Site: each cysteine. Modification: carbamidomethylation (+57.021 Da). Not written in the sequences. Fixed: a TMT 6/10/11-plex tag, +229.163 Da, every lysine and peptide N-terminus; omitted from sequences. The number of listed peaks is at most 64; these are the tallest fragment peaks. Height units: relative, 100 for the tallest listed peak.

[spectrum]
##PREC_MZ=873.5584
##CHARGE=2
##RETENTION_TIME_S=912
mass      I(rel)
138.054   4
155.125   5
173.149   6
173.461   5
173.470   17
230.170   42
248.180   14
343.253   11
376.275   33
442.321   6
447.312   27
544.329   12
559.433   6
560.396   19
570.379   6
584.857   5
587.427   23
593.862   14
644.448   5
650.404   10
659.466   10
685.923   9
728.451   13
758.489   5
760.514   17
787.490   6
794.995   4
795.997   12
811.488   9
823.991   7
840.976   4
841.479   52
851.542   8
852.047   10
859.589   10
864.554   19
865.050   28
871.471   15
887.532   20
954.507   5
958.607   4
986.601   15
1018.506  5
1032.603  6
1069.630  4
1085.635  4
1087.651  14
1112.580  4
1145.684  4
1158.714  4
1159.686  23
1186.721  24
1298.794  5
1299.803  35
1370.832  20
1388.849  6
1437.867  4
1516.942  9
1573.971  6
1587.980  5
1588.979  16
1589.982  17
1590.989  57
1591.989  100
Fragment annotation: y1 (376.28), y2 (447.31), y3 (560.40), y4 (659.47), y5 (760.51), y9 (1159.69), b1 (587.43), b2 (644.45), b3 (758.49), b4 (887.53), b5 (986.60), b6 (1087.65), b6(2+) (544.33), b7 (1186.72), b7(2+) (593.86), b8 (1299.80), b8(2+) (650.40), b9 (1370.83), b9(2+) (685.92), y8-NH3 (1085.64), b6-H2O (1069.63), b7-H2O(2+) (584.86), a1 (559.43), a5 (958.61), precursor-H2O(2+) (864.55), precursor-NH3(2+) (865.05), intact tag (230.17)
Peptide: KGNEVTVIAK
Certainty: 0.99
Mods: only the fixed ones
Calculated mass: 1745.1020 Da
Error: +0.2 ppm
Bond coverage: 9 of 9
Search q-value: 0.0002
Source protein: D-amino-acid oxidase-like protein (CTHT_0037050, G0S7P3)
Residues: 23-32
Order taken from the database: none

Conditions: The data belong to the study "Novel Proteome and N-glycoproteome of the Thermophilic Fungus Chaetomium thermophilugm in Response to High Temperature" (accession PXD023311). The sample originates from Thermochaetoides thermophila. The protease used was trypsin. Data were collected with HCD fragmentation on Q Exactive Plus.